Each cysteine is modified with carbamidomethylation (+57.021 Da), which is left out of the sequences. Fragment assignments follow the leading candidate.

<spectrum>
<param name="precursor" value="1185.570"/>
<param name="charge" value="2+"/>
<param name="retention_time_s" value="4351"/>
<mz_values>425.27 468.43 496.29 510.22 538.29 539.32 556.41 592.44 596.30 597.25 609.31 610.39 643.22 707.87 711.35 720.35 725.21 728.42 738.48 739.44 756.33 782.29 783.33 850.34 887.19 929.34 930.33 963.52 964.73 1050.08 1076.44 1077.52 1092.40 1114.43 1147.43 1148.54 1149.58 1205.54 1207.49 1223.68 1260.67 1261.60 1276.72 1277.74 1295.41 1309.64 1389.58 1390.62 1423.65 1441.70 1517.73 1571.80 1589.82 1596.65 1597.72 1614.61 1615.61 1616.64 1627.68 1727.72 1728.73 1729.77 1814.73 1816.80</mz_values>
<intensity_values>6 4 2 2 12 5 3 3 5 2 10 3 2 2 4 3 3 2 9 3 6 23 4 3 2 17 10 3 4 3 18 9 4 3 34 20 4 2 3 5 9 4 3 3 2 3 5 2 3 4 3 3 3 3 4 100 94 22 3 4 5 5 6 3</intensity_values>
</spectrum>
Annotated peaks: 596.30 is y_5; 725.21 is y_6; 782.29 is y_7; 929.34 is y_8; 1076.44 is y_9; 1147.43 is y_10; 1260.67 is y_11; 1389.58 is y_12; 1517.73 is y_13; 1614.61 is y_14; 1727.72 is y_15; 1814.73 is y_16; 556.41 is b_5; 643.22 is b_6; 756.33 is b_7; 1223.68 is b_11; 1441.70 is b_13; 1596.65 is y_14-H2O; 1597.72 is y_14-NH3; 538.29 is b_5-H2O; 738.48 is b_7-H2O; 963.52 is b_9-H2O; 1092.40 is b_10-H2O; 1205.54 is b_11-H2O; 1276.72 is b_12-H2O; 1423.65 is b_13-H2O; 1571.80 is b_14-NH3; 1627.68 is b_15-H2O; 728.42 is a_7; 539.32 is b_5-H2O iso1; 597.25 is y_5 iso1; 739.44 is b_7-H2O iso1; 783.33 is y_7 iso1; 930.33 is y_8 iso1; 1077.52 is y_9 iso1; 1148.54 is y_10 iso1; 1261.60 is y_11 iso1; 1390.62 is y_12 iso1; 1615.61 is y_14 iso1
Matches:
1. ELLAESIPQEIAFFGESSSCR: 99%
PTMs: only the fixed ones | Matched intensity: 81% | Taxon: Trypanosoma cruzi

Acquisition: Taxon: Trypanosoma cruzi Dm28c. Experimental condition: strain: Dm28c; treatment: pull-down bait TcSub2. Digest: trypsin. What were the spectra measured on? LTQ Orbitrap XL ETD. The fragment scans are low resolution (about ±0.5 m/z).